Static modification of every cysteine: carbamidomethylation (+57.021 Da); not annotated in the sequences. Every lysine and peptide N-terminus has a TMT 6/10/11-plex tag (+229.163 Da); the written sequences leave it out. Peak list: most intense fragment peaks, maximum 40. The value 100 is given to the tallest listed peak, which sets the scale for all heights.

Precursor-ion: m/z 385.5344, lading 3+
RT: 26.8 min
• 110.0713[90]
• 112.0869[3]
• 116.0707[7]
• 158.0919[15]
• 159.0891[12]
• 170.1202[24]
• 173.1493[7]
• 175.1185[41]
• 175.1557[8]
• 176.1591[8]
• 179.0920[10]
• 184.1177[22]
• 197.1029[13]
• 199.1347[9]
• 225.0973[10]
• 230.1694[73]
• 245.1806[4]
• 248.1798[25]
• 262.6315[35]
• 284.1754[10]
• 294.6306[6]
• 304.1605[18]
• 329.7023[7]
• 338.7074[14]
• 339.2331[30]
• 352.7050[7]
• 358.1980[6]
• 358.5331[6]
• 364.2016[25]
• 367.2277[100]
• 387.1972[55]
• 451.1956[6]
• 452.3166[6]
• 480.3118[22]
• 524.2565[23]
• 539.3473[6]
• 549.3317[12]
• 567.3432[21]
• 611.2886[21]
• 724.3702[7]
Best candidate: HLSHM[Oxidation]ER
Confidence in the match: 0.99
Chemical formula: C45[13C]4H80N15[15N]O14S; Monoisotopic mass: 1153.5865 Da; Share of listed intensity explained: 82%; Cleavages seen: 6 of 6; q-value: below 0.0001; Order not fixed by the main ion series: none
Annotated peaks: 110.07 imm. H, 112.09 imm. R-17, 158.09 y1-17, 175.12 y1, 184.12 b1^2+, 197.10 SH-28 internal, 225.10 SH internal, 230.17 cleaved tag, 262.63 y4-64^2+, 284.18 b3^2+, 294.63 y4^2+, 304.16 y2, 339.23 a1, 352.71 b4^2+, 364.20 precursor-64^3+, 367.23 b1, 387.20 y3-64, 451.20 y3, 452.32 a2, 480.31 b2, 524.26 y4-64, 539.35 a3, 549.33 b3-18, 567.34 b3, 611.29 y5-64, 724.37 y6-64

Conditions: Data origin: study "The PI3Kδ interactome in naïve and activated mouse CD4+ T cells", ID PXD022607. The sample comes from Mus musculus. Recorded for this sample: material: CD4+ T cell blasts; extract: streptavidin affinity purification; mixed: p110δ-AviTag vs control pull-down, unstimulated vs TCR-stimulated. Enzymatic digestion was performed using trypsin. Fragment spectra were generated by HCD and measured on Q Exactive Plus.